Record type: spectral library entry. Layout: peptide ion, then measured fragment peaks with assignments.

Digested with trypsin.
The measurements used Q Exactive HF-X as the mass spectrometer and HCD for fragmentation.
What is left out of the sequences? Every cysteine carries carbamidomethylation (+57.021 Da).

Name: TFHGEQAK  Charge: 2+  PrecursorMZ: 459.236
101.073 7 imm. Q
110.073 40 imm. H
129.104 100 y1-H2O+
130.088 8 y1-NH3+
136.078 20
147.115 11 y1+
155.120 7
157.136 12
169.100 7
169.136 45
175.121 26
183.116 7
197.131 28
200.142 10 y2-H2O+
208.655 6
221.131 27 a2+
239.117 8
267.112 12
303.218 8
321.687 5
335.174 38 y6++
360.197 8
386.186 6 b3+
392.889 16
393.225 9
408.709 6 y7++
409.239 6
416.306 12
438.250 5
490.768 26
531.333 20
532.275 18 y5+
540.304 8
588.830 17
651.330 22 y6-H2O+
659.394 15
669.340 20 y6+
730.432 13
780.373 13
817.464 27
Confidence: 99%

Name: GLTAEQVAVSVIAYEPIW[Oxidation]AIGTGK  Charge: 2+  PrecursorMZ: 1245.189
246.245 26
300.936 37
362.208 74 y4+
454.233 14 b5-H2O+
472.245 21 b5+
475.295 32 y5+
484.262 16 internal-PIW[Oxidation]A
529.270 13
546.335 29 y6+
582.295 12 b6-H2O+
597.342 15 internal-PIW[Oxidation]AI
598.330 18
600.306 29 b6+
671.364 13
681.369 28 b7-H2O+
699.378 56 b7+
748.409 32 y7+
752.396 27 b8-H2O+
770.414 61 b8+
851.466 24 b9-H2O+
867.460 26
869.485 53 b9+
938.497 23 b10-H2O+
956.511 14 b10+
958.548 100 y9+
960.500 13
1037.579 19 b11-H2O+
1067.574 14
1069.587 20 y10-H2O+
1087.594 48 y10+
1250.659 63 y11+
1321.693 82 y12+
1421.740 28
1434.779 76 y13+
1533.821 22
1620.881 63 y15+
1719.923 20
1720.948 19
1790.987 21 y17+
1792.955 13
Confidence: 90%

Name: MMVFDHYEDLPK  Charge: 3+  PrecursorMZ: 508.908
104.055 96 imm. M
110.073 20 imm. H
120.083 27 imm. F
129.104 25 y1-H2O+
130.088 8 y1-NH3+
136.078 10 imm. Y
142.070 27
147.115 24 y1+
187.092 92
190.075 16
201.126 8
203.124 35 internal-MV-CO
215.141 8
219.152 17
226.158 23 y2-H2O+
231.119 11 internal-MV
235.096 70 a2+
243.137 8
244.169 100 y2+
263.091 26 b2+
309.184 9
357.254 27 y3+
361.241 12
451.231 28 y7++
545.208 8 internal-DHYE
582.280 39 y9++
601.329 13 y5+
631.814 46 y10++
697.336 24 y11++
764.391 22 y6+
774.378 14
807.302 12
901.446 11 y7+
906.373 20 b7-H2O+
920.389 12
1016.489 13 y8+
1019.462 14
1037.420 15
1150.504 10
1163.549 10 y9+
Confidence: 99%

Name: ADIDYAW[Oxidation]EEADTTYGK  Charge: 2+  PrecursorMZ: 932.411
136.077 22 imm. Y
187.074 22 b2+
204.137 25 y2+
229.121 27 internal-DI
235.111 12 internal-YA
251.106 14 internal-DY-CO
259.108 11
279.101 24 internal-DY
300.159 14 b3+
344.150 16 internal-DID
350.139 30 internal-DYA
367.202 19 y3+
372.194 15
415.188 49 b4+
421.177 17
441.204 10
443.232 13
465.167 23
468.257 15
486.227 10
536.205 30
550.258 16 a5+
555.248 15
569.301 24 y5+
572.275 27
578.253 24 b5+
599.263 18 y10-H2O++
649.290 17 b6+
668.335 12
684.330 16 y6+
685.356 16
755.367 20 y7+
884.410 25 y8+
1013.455 31 y9+
1197.521 100 y10-H2O+
1215.532 28 y10+
1286.570 39 y11+
1449.628 11 y12+
1450.633 12 y12+ isotope
1564.665 10 y13+
Confidence: 90%

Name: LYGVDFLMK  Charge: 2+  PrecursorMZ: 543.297
119.051 2
120.083 2 imm. F
129.104 6 y1-H2O+
130.088 2 y1-NH3+
136.078 100 imm. Y
147.115 7 y1+
221.096 2 internal-YG
235.112 1 internal-DF-CO
249.163 87 a2+
260.147 2 y2-H2O+
261.163 3 internal-FL
263.106 4 internal-DF
272.127 6 internal-GVD
277.158 14 b2+
278.157 15 y2+
300.928 2
334.180 6 b3+
376.192 6 internal-DFL
391.200 4
391.243 8 y3+
419.198 7 internal-GVDF
433.212 4
435.193 2 internal-YGVD
457.214 1
486.754 2 y8++
487.258 2 y8++ isotope
504.289 8
532.284 10
538.313 12 y4+
564.260 3
570.300 1
582.264 1
635.326 2 y5-H2O+
653.341 11 y5+
663.327 4
667.358 1 a6+
695.354 2 b6+
752.411 5 y6+
809.433 77 y7+
972.498 25 y8+
Confidence: 99%